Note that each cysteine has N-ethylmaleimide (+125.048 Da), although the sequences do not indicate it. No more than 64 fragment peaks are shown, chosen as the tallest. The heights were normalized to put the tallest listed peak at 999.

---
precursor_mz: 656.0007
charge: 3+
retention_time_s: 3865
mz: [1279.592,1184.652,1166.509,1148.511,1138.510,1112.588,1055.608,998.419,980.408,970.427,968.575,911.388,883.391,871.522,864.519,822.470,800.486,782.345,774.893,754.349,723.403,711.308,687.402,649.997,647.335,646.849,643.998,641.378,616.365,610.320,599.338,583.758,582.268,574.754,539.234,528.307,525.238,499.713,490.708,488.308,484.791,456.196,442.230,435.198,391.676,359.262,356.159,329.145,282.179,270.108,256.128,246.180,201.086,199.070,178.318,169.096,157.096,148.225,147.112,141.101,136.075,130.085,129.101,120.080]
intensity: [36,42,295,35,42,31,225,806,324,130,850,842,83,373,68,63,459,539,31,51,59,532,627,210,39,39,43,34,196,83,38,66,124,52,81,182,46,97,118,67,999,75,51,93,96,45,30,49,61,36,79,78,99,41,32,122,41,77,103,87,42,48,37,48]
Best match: RYDFEAESPALAQEIVK
Probability correct: 0.99
Modifications: none | Molecular formula: C88H136N22O29 | Matched intensity: 93% | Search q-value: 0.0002 | Source protein: Stress-activated map kinase interacting protein 1 (SIN1)-domain containing protein (FGENESH: predicted gene_10.220, A0A0K3CLE5) | Location: 917-933 | Measured neutral mass: 1964.980 Da
Marked peaks:
147.112  y(1)
246.180  y(2)
359.262  y(3)
488.308  y(4)
616.365  y(5)
687.402  y(6)
800.486  y(7)
871.522  y(8)
968.575  y(9)
484.791  y(9) 2+
1055.608  y(10)
528.307  y(10) 2+
1184.652  y(11)
435.198  b(3)
582.268  b(4)
711.308  b(5)
356.159  b(5) 2+
782.345  b(6)
391.676  b(6) 2+
911.388  b(7)
456.196  b(7) 2+
998.419  b(8)
499.713  b(8) 2+
1166.509  b(10)
583.758  b(10) 2+
1279.592  b(11)
129.101  y(1)-H2O
130.085  y(1)-NH3
599.338  y(5)-NH3
980.408  b(8)-H2O
490.708  b(8)-H2O 2+
539.234  b(9)-H2O 2+
574.754  b(10)-H2O 2+
754.349  a(6)
883.391  a(7)
970.427  a(8)
1138.510  a(10)
649.997  p-H2O 3+
141.101  internal-PA-CO
169.096  internal-PA
201.086  internal-EA
256.128  internal-SPA
282.179  internal-PAL
329.145  internal-AQE
442.230  internal-LAQE
610.320  internal-PALAQE
120.080  immonium F
136.075  immonium Y

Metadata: The study's record names Yarrowia lipolytica and Rhodotorula toruloides. Recorded for this sample: strain: IFO0880; material: cells; method: label-free data-dependent acquisition, Orbitrap Fusion Lumos. Protease for the digest: trypsin. Fragmentation method: HCD.